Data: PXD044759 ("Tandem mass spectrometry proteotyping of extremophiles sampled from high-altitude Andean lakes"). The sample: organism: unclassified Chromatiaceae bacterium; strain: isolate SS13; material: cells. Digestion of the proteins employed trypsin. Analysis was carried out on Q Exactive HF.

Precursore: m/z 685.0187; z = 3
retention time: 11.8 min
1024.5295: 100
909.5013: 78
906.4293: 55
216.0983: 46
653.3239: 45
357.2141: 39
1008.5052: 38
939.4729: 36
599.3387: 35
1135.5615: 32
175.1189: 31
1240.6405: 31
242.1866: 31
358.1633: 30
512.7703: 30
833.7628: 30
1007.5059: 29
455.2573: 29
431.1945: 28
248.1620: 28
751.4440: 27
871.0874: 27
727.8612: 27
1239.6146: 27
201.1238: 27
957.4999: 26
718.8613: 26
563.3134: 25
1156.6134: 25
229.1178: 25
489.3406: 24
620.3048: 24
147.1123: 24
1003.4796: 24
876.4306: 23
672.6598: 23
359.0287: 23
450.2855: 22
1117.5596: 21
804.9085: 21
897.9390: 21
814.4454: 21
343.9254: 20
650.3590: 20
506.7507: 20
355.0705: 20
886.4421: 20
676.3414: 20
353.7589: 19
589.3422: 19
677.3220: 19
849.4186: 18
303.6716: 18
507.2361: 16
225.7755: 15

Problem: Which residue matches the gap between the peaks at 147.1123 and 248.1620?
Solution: The spacing comes out at 101.0497. That corresponds to threonine (T), residue mass 101.0477.

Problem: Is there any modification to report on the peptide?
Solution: Modifications to report: none.

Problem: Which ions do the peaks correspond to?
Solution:
147.1123  y1 +K
248.1620  y2 +T
489.3406  y4 +KL
751.4440  y6 +FD
909.5013  y8 +GT
455.2573  y8++
1024.5295  y9 +D
512.7703  y9++
1239.6146  y11 +SQ
620.3048  y11++
727.8612  y13++ +SQ
906.4293  y16++ +DLE
242.1866  b2 +LK
357.2141  b3 +D
599.3387  b5 +LE
814.4454  b7 +SQ
1007.5059  y9-NH3
1135.5615  y10-NH3
718.8613  y13-H2O++
897.9390  y16-NH3++
506.7507  b9-NH3++
201.1238  int(DL-CO)
216.0983  int(SQ)
229.1178  int(DL)
358.1633  int(DLE)

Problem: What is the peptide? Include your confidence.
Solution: LKDLESQSQDGTFDKLTK - 0.99

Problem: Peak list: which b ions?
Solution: b2, b3, b5 and b7.

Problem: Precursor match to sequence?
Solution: Since the calculated m/z is 685.0198, the error works out to -1.6 ppm.

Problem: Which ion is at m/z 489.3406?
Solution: m/z: 489.3406 | Ion: y4 | Description: the last 4 residues (KLTK), charge 1+